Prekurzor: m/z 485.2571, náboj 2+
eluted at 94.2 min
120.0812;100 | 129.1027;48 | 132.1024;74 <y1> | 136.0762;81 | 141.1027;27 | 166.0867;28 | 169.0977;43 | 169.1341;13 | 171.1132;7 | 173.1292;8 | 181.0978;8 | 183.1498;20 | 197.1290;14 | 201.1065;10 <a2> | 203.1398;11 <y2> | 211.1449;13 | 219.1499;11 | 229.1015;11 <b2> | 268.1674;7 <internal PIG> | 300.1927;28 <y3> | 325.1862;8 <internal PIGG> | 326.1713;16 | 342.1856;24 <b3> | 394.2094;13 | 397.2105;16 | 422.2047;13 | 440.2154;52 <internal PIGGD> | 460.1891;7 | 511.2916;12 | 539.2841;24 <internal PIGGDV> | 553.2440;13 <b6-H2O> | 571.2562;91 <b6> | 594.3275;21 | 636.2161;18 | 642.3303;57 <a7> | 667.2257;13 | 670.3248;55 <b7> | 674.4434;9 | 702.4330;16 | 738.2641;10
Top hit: MPIGGDVPAL - 0.99
Elemental formula: C43H72N10O13S
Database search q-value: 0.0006
Organism: Homo sapiens
Neutral mass: 968.500 Da
Order not fixed by the main ion series: M1-P2, G4-D6

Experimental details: Sampled organism(s): Homo sapiens. No protease was used to prepare these peptides. MS/MS acquired on orbitrap.